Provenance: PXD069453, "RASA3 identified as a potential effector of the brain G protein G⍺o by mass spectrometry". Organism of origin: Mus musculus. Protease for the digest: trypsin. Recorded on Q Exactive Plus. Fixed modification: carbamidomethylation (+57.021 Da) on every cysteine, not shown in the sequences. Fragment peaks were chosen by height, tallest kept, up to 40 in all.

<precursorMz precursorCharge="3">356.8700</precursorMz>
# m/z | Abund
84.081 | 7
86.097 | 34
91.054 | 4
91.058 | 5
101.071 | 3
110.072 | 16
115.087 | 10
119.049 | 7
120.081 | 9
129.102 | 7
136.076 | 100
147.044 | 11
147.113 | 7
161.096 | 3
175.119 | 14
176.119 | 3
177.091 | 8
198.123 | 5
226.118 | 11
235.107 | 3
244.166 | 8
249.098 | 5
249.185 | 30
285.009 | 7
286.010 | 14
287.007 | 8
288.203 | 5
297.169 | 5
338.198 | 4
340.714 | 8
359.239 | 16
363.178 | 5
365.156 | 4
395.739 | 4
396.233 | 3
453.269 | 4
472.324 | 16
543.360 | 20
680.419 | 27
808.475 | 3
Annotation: 175.119 is y1 +R, 288.203 is y2 +L, 359.239 is y3 +A, 472.324 is y4 +L, 543.360 is y5 +A, 680.419 is y6 +H, 340.714 is y6++, 808.475 is y7 +Q, 453.269 is y8++ +P, 396.233 is y7-NH3++, 198.123 is PQ-CO internal, 226.118 is PQ internal, 363.178 is PQH internal, 86.097 is L/I immonium, 101.071 is Q immonium, 110.072 is H immonium, 136.076 is Y immonium
Top candidate: YPQHALALR, probability 99%
Modified residues: none
Monoisotopic mass: 1067.5876 Da
Precursor error: +0.5 ppm
Backbone bonds with an ion: 8 of 8
Residues the ladder does not order: none